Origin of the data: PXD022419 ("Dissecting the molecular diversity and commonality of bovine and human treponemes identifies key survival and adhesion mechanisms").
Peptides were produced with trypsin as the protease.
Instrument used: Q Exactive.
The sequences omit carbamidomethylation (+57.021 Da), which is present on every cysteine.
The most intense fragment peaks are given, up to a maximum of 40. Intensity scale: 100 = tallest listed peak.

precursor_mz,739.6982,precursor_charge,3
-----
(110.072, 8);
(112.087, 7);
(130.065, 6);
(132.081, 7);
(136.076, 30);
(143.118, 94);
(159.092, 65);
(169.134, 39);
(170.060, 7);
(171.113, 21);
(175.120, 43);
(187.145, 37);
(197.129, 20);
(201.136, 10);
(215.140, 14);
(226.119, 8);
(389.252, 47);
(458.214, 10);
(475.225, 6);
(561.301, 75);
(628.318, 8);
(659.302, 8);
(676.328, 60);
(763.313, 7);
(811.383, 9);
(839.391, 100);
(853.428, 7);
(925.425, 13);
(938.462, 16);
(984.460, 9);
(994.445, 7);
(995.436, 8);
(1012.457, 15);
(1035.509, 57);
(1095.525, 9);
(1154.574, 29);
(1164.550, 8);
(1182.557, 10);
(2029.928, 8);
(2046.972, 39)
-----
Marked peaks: 175.120 y1 +R | 389.252 y3 +TI | 561.301 y5 +GD | 676.328 y6 +N(+0.98) | 839.391 y7 +Y | 938.462 y8 +V | 1035.509 y9 +P | 2046.972 y17 | 171.113 b2 +AV | 628.318 b5 +WDR | 853.428 b7 +PQ | 1095.525 b9 +QN | 1182.557 b10 +S | 659.302 y6-NH3 | 2029.928 y17-NH3 | 1164.550 b10-H2O | 143.118 a2 | 1154.574 a10 | 169.134 PV-CO internal | 187.145 TI-CO internal | 197.129 PV internal | 215.140 TI internal | 226.119 PQ internal | 458.214 WDR internal | 112.087 immonium R-NH3 | 136.076 immonium Y | 159.092 immonium W
Proposed peptide: AVWDRPQQNSPVYN(+0.98)GDTIR
Assignment confidence: confident, 99%
Modified residues: deamidation on N14; Precursor mass error: +5.3 ppm; Explained intensity: 89%; Cleavages seen: 11 of 18; Protein: FecR protein domain-containing protein (HMPREF9195_01861, A0AA87TEE5); Residues: 71-89; Observed mass: 2216.073 Da